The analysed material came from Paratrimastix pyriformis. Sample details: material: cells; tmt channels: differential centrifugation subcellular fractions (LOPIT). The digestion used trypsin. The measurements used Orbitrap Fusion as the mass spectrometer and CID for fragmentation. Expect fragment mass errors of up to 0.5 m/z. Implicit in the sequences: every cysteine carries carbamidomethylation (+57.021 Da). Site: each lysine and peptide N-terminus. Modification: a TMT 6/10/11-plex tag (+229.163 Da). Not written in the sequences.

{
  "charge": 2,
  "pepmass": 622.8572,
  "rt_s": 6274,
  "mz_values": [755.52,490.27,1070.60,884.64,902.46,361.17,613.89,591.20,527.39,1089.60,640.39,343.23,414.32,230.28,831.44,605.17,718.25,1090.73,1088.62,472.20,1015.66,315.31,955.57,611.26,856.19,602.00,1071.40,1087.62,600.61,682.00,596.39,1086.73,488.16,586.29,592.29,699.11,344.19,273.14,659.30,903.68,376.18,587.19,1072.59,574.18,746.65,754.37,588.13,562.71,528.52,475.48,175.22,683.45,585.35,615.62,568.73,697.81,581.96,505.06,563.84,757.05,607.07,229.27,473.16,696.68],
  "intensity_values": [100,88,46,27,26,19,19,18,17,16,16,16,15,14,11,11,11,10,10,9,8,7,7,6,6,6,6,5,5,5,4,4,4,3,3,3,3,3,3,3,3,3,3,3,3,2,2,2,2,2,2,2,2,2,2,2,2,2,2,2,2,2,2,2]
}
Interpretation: LALLDEADR, firm
PTMs: only the fixed ones; Molecular formula: C51[13C]4H94N13[15N]O18; Calculated monoisotopic mass: 1243.6975 Da; Bonds covered: 8 of 8; From protein: Uncharacterized protein (PAPYR_6162, A0ABQ8UG00); Protein positions: 797-805; Taxon: Paratrimastix pyriformis
Fragment matches: 755.52 (b5), 490.27 (y4), 1070.60 (b8), 884.64 (b6), 902.46 (y8), 361.17 (y3), 613.89 (p-H2O(2+)), 527.39 (b3), 640.39 (b4), 343.23 (b1), 414.32 (b2), 831.44 (y7), 605.17 (y5), 718.25 (y6), 472.20 (y4-H2O), 315.31 (a1), 955.57 (b7), 1071.40 (b8 M+1), 273.14 (y2-NH3), 528.52 (b3 M+1), 175.22 (y1)